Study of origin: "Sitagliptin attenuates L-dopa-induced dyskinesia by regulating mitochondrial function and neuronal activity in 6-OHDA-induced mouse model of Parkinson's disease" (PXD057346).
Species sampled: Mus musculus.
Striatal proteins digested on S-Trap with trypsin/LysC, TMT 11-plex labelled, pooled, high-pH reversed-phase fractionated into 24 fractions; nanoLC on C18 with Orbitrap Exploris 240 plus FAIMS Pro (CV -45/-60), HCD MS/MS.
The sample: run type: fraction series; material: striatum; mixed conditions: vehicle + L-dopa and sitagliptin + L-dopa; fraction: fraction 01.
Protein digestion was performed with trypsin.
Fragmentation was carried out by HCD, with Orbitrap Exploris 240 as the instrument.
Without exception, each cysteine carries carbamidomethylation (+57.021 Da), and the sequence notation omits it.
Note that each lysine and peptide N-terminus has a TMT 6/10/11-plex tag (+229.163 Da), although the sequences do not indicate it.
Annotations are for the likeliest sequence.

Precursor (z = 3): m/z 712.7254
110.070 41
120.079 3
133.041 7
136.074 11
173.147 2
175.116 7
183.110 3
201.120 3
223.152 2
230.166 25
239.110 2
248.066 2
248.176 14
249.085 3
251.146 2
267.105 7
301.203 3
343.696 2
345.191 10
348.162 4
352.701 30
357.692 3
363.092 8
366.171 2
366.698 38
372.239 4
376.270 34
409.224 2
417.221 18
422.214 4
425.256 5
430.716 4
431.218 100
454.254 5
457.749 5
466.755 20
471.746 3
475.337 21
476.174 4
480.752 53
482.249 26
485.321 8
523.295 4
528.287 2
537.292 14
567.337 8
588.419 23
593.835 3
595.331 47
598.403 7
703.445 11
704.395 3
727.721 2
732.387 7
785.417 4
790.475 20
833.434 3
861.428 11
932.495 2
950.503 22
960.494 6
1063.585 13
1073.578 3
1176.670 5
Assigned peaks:
* 110.070 = imm. H
* 133.041 = imm. C(cam)
* 223.152 = internal HL-CO
* 230.166 = cleaved tag
* 239.110 = internal HE-CO
* 248.066 = internal CS
* 251.146 = internal HL
* 267.105 = internal HE
* 345.191 = b1
* 348.162 = internal HEV-H2O
* 357.692 = b4-H2O 2+
* 363.092 = internal CSD
* 366.171 = internal HEV
* 366.698 = b4 2+
* 376.270 = y1
* 422.214 = b5-H2O 2+
* 431.218 = b5 2+
* 454.254 = a2
* 466.755 = y6-H2O 2+
* 471.746 = b6-H2O 2+
* 475.337 = y2
* 476.174 = internal LCSD
* 480.752 = b6 2+
* 482.249 = b2
* 523.295 = y7-H2O 2+
* 528.287 = b7-H2O 2+
* 537.292 = b7 2+
* 567.337 = a3
* 588.419 = y3
* 593.835 = b8 2+
* 595.331 = b3
* 703.445 = y4
* 704.395 = a4
* 732.387 = b4
* 790.475 = y5
* 833.434 = a5
* 861.428 = b5
* 932.495 = y6-H2O
* 950.503 = y6
* 960.494 = b6
* 1063.585 = y7
* 1073.578 = b7
* 1176.670 = y8
Peptide matches:
1) DHLHEVLLCSDLVK (prob. 99%)
Explained intensity: 82%
Bonds covered: 13 of 13
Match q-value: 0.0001
Source protein: MICOS complex subunit Mic25 (Chchd6, Q91VN4)
Residues: 248-261
Species: Mus musculus
Residues the ladder does not order: none